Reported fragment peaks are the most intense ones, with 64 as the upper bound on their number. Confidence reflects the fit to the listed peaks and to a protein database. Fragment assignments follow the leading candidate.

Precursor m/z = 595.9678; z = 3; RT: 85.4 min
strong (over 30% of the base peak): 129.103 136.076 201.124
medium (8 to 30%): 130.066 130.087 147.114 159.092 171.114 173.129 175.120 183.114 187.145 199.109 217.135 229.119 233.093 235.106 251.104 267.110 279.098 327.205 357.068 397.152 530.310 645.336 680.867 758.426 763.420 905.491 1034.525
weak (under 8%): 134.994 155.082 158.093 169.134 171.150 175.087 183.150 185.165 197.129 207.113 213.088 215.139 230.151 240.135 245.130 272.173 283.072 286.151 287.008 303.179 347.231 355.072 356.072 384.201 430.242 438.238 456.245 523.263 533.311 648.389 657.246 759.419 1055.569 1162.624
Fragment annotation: y1 +R (175.120); y2 +Q (303.179); y4 +NI (530.310); y5 +D (645.336); y6 +L (758.426); y7 +F (905.491); y8 +E (1034.525); y9 +K (1162.624); y11²⁺ +PT (680.867); b2 +YD (279.098); y1-NH3 (158.093); y2-NH3 (286.151); a2 (251.104); internal-PTK (327.205); internal-PTKE (456.245); imm Y (136.076)
Peptide matches:
1) YDFPTKEFLDNIQR (99%)
Formula: C82H120N20O25 | Precursor mass error: +4.6 ppm | Bond coverage: 10 of 13 | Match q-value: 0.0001 | From protein: Similar to glutamate-1-semialdehyde 2,1-aminomutase (hemL, Q1PVV7) | Observed mass: 1784.882 Da

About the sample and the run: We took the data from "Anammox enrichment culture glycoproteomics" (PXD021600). The study covers Candidatus Kuenenia stuttgartensis and Candidatus Brocadia sapporoensis. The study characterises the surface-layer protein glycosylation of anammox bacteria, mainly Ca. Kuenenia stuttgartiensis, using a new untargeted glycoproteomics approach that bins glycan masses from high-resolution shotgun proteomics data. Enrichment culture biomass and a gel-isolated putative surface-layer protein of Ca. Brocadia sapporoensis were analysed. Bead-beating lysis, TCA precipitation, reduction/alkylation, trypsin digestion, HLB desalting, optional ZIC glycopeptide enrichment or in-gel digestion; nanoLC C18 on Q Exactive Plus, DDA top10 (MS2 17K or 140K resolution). Sample details: material: enrichment culture biomass. Enzymatic digestion was performed using trypsin. Acquired with HCD fragmentation.